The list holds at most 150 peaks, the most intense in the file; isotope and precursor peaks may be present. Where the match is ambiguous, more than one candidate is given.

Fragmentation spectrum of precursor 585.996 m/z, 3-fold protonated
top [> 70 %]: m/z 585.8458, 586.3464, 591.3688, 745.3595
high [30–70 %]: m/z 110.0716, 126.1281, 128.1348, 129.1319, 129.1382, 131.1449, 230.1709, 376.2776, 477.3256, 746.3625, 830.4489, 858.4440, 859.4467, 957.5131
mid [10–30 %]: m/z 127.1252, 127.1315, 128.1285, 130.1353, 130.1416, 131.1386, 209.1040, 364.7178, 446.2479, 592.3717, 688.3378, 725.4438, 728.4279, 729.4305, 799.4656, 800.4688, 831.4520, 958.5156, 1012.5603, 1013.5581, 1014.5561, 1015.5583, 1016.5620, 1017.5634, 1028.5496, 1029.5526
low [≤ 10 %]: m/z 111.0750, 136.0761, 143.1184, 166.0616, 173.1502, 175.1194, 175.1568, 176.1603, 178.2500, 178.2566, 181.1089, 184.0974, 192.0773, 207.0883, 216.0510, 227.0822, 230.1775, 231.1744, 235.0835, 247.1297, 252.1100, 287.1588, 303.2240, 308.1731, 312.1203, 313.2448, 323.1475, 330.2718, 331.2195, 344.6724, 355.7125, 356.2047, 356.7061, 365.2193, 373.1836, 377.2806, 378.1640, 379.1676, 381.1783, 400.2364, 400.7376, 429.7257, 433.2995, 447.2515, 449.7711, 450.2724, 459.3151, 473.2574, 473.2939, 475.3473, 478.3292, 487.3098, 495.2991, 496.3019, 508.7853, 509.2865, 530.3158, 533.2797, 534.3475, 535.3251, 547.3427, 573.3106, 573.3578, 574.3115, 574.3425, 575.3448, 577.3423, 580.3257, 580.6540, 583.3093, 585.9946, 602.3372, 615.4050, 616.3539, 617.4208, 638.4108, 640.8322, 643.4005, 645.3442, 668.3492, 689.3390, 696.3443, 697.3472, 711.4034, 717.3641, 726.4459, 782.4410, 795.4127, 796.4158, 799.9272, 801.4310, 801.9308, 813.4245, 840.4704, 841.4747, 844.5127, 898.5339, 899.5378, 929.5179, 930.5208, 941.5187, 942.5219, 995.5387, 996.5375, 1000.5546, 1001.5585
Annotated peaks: y1 +K[TMT6plex] 376.28, y2 +T 477.33, y3 +N 591.37, y4 +H 728.43, y4^2 364.72, y5 +A 799.47, y5^2 400.24, y6 +V 898.53, y6^2 449.77, b2 +[TMT6plex]-DK[Succinyl] 573.31, b2^2 287.16, b3 +D 688.34, b3^2 344.67, b4 +G 745.36, b4^2 373.18, b5 +I 858.44, b5^2 429.73, b6 +V 957.51, b7 +A 1028.55, b8^2 +H 583.31, y2-H2O 459.32, y3-H2O 573.36, y3-NH3 574.34, y4-NH3 711.40, y4-H2O^2 355.71, y4-NH3^2 356.20, y5-NH3 782.44, a4 717.36, a5 830.45, a6 929.52, a7 1000.55, p-NH3^3 580.33, p^3 585.99, int(AH-CO) 181.11, int(AH) 209.10, int(HN) 252.11, int(VAH) 308.17, int(AHN) 323.15, imm(H) 110.07, intact tag 230.17, reporter ion 126.13, reporter ion 127.13, reporter ion 127.13, reporter ion 128.13, reporter ion 128.13, reporter ion 129.13, reporter ion 129.14, reporter ion 130.14, reporter ion 130.14, reporter ion 131.14, reporter ion 131.14, imm(H)+i 111.08, intact tag+i 231.17, y4-NH3^2+i 356.71, y4^2+i 365.22, y1+i 377.28, y5^2+i 400.74, y6^2+i 450.27, y2+i 478.33, b2+i 574.31, y3-NH3+i 575.34, y3+i 592.37, b3+i 689.34, y4+i 729.43, b4+i 746.36, y5+i 800.47, a5+i 831.45, b5+i 859.45, y6+i 899.54, a6+i 930.52, b6+i 958.52, a7+i 1001.56, b7+i 1029.55
Peptide: [TMT6plex]-DK[Succinyl]DGIVAHNTK[TMT6plex]
Certainty: high, 90%
Elemental formula: C70[13C]8H128N18[15N]2O25
Intensity explained: 70%
From protein: 4Fe-4S ferredoxin iron-sulfur binding domain protein (Dhaf_3360, B8G2M8)
Position in protein: 122-132

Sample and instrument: The material is from Desulfitobacterium hafniense DCB-2. Conditions of this sample: strain: DCB-2; material: cells; extract: OFF-Gel peptide fraction; fraction: 01. Digestion was done with trypsin. Instrument: Orbitrap Fusion Lumos (fragmentation by HCD).